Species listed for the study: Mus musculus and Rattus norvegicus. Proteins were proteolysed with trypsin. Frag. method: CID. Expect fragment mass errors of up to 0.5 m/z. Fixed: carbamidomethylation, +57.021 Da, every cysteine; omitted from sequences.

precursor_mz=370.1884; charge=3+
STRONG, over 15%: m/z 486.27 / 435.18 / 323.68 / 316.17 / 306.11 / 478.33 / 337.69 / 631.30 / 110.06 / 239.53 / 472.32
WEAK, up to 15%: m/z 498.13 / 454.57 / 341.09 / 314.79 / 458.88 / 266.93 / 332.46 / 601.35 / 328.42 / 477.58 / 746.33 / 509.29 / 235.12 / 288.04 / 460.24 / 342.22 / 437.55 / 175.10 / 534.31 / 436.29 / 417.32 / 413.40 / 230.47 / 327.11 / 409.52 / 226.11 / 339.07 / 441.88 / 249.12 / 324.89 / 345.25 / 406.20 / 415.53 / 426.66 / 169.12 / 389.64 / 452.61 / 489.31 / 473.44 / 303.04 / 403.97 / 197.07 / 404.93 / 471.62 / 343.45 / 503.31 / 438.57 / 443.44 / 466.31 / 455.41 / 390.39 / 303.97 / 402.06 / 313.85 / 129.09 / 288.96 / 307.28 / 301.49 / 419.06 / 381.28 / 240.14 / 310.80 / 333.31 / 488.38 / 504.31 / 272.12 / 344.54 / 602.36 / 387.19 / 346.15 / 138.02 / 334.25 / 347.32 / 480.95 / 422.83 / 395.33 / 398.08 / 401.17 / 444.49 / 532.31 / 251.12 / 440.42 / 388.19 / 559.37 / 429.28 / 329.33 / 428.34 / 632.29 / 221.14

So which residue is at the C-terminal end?
Arginine (R).

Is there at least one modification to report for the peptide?
Nope.

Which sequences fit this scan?
HPKDPVEMR
Probability correct: 0.99

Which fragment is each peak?
- y_1 +R, 175.10
- y_2 +M, 306.11
- y_3 +E, 435.18
- y_4 +V, 534.31
- y_5 +P, 631.30
- y_5++, 316.17
- y_6 +D, 746.33
- y_8++ +PK, 486.27
- b_2 +HP, 235.12
- b_4 +KD, 478.33
- b_4++, 239.53
- b_6++ +PV, 337.69
- b_8-H2O++, 458.88
- H immonium, 110.06
- y_3 iso1, 436.29
- y_5 iso1, 632.29

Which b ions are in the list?
b2, b4 and b6.

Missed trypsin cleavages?
The chain stayed uncut after K3, which makes 1.

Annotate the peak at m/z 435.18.
Ion: y_3. m/z: 435.18. Corresponds to the last 3 residues (EMR), charge 1+.

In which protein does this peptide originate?
Receptor-type tyrosine-protein phosphatase S (Ptprs, B0V2N1, Mus musculus), residues 1309 to 1317 (shared; other genes: 3).